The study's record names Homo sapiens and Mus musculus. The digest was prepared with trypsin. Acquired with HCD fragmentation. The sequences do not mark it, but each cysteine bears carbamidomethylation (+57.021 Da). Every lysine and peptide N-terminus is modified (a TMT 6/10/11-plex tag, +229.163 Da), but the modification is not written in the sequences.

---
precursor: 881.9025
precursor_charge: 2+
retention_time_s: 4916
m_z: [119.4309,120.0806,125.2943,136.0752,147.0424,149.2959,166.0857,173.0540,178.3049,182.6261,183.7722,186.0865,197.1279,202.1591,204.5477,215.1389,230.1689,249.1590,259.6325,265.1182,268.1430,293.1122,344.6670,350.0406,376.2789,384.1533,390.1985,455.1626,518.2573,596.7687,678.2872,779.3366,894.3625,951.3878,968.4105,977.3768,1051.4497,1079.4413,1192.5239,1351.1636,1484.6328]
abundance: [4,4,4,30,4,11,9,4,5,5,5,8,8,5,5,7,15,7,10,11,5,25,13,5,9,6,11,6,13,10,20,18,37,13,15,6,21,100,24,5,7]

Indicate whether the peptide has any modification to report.
Negative.

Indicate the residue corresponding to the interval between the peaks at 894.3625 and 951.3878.
The two peaks differ by 57.0253; this matches glycine (G), residue mass 57.0215.

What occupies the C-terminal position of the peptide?
The residue is phenylalanine (F).

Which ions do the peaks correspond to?
b7 = 1079.4413, b5 = 894.3625, Imm-Y = 136.0752, int YE = 293.1122, b8 = 1192.5239, a7 = 1051.4497, b3 = 678.2872, b4 = 779.3366, whole tag = 230.1689, b6 = 951.3878, b2 = 518.2573, b1 = 390.1985, int YE-28 = 265.1182, y1 = 166.0857, int GQ = 186.0865, b10 = 1484.6328, Imm-F = 120.0806, int DG = 173.0540

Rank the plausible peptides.
CQCTDGQIYEIF
Probability: 99%

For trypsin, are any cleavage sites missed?
Zero.

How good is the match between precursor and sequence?
The m/z should be 881.9025 in theory, so the error is 0.0 ppm.